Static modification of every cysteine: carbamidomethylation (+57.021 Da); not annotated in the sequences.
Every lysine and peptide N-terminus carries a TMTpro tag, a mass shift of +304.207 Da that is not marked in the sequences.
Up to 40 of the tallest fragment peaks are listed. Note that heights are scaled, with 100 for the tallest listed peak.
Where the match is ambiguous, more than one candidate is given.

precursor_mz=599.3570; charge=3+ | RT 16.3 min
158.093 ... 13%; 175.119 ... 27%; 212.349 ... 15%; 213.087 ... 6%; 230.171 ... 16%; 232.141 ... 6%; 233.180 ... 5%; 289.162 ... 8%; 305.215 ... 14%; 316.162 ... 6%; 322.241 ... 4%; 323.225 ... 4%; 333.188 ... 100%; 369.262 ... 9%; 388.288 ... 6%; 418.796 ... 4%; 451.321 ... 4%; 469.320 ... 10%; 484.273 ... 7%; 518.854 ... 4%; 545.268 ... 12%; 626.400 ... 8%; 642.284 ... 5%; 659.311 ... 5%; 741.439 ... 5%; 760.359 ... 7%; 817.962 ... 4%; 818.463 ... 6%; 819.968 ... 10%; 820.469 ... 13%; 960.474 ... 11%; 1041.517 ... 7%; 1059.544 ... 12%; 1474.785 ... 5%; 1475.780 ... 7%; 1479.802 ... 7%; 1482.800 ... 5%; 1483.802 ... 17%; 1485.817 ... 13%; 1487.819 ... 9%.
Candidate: KVTVTNPDTGR (confidence 0.99)
Modified residues: only the fixed ones; Monoisotopic mass: 1795.0449 Da; Precursor error: +2.4 ppm; Matched intensity: 59%; Cleavages seen: 9 of 10; Protein: Contactin-1 (Cntn1, Q63198); Measured neutral mass: 1795.049 Da; Order not fixed by the main ion series: P7-D8
Annotation:
- y1, 175.119
- y2, 232.141
- y3, 333.188
- y5, 545.268
- y6, 659.311
- y7, 760.359
- y9, 960.474
- y10, 1059.544
- b1++, 369.262
- b2++, 418.796
- b3++, 469.320
- b4++, 518.854
- b6++, 626.400
- y1-NH3, 158.093
- y3-NH3, 316.162
- y6-NH3, 642.284
- int. PD, 213.087
- cleaved tag, 305.215

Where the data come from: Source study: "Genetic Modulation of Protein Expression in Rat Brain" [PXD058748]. The sample was sourced from Rattus norvegicus. Enzymatic digestion was performed using trypsin. Spectra were recorded on Orbitrap Fusion using HCD fragmentation.